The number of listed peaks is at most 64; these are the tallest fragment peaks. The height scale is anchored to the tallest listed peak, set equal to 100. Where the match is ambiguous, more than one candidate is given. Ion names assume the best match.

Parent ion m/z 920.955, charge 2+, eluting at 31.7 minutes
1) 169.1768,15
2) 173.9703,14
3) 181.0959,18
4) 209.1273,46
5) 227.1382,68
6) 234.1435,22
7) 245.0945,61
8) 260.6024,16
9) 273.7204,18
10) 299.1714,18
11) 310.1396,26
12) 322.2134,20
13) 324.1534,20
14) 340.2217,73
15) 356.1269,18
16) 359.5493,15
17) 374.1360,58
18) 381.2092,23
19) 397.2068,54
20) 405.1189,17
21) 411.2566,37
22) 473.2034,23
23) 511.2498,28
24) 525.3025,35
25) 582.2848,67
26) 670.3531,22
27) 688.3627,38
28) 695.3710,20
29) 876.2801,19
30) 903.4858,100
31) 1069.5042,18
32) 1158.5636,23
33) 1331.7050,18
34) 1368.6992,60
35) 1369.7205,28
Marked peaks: 181.10 b2-CH4SO; 245.09 b2; 310.14 b3-CH4SO; 356.13 b3-H2O; 374.14 b3; 473.20 b4; 1158.56 y10; 1368.70 y12
Leading candidate: M(ox)PEVPLNSDFGYSIKK
ID confidence: very likely
Lower-ranked matches: -
Modifications: oxidation on M1; Formula: C83H129N19O26S; Bond coverage: 4 of 15; Protein match: Carboxypeptidase regulatory-like domain-containing protein (Fjoh_3184, A5FF22)

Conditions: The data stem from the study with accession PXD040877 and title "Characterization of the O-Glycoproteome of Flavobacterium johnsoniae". Organism of origin: Flavobacterium johnsoniae UW101. Sample details: strain: UW101; material: soluble fraction; extract: SDS-PAGE gel bands, trypsin digest. Protease: trypsin. MS instrument: Orbitrap Fusion Lumos.